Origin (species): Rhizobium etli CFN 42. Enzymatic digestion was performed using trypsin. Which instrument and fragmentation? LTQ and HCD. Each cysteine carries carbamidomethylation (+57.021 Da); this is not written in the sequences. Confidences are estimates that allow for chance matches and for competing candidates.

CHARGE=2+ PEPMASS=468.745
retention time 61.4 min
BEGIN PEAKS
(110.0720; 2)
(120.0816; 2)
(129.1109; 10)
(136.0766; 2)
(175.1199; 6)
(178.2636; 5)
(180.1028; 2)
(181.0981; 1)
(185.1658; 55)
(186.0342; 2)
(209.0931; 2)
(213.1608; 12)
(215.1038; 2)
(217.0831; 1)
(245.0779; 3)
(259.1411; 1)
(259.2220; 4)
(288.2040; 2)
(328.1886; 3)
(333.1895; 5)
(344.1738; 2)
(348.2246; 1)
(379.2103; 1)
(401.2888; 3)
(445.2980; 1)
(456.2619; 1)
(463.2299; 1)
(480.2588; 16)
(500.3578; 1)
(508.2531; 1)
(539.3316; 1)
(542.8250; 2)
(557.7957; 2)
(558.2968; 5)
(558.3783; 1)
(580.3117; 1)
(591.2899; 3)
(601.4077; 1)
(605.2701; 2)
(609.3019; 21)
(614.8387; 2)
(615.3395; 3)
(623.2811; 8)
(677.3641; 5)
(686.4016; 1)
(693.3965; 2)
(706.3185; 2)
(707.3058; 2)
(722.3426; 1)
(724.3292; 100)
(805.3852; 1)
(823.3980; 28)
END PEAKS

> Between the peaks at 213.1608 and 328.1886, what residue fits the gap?
Spacing 115.0278 -> aspartate (D), residue mass 115.0269.

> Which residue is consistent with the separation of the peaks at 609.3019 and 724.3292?
The separation is 115.0273, consistent with aspartate (D) at residue mass 115.0269.

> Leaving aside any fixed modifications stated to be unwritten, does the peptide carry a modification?
No, there is none to report.

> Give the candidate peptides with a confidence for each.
{"IVDEFGRT": "very strong"}

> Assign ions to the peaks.
120.0816 is imm(F), 185.1658 is a(2), 213.1608 is b(2), 215.1038 is int(VD), 217.0831 is int(DE-CO), 245.0779 is int(DE), 259.1411 is y(2)-NH3, 328.1886 is b(3), 333.1895 is y(3), 463.2299 is y(4)-NH3, 480.2588 is y(4), 591.2899 is y(5)-H2O, 609.3019 is y(5), 706.3185 is y(6)-H2O, 707.3058 is y(6)-NH3, 724.3292 is y(6), 805.3852 is y(7)-H2O, 823.3980 is y(7)

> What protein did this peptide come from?
mannose-1-phosphate guanylyltransferase (noeJ, Q2K578), residues 479 to 486.

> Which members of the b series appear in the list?
b2 and b3.

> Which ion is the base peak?
Ion: y(6). m/z: 724.3292. Corresponds to the last 6 residues (DEFGRT), charge 1+.

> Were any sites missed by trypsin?
1; cleavage was missed after R7.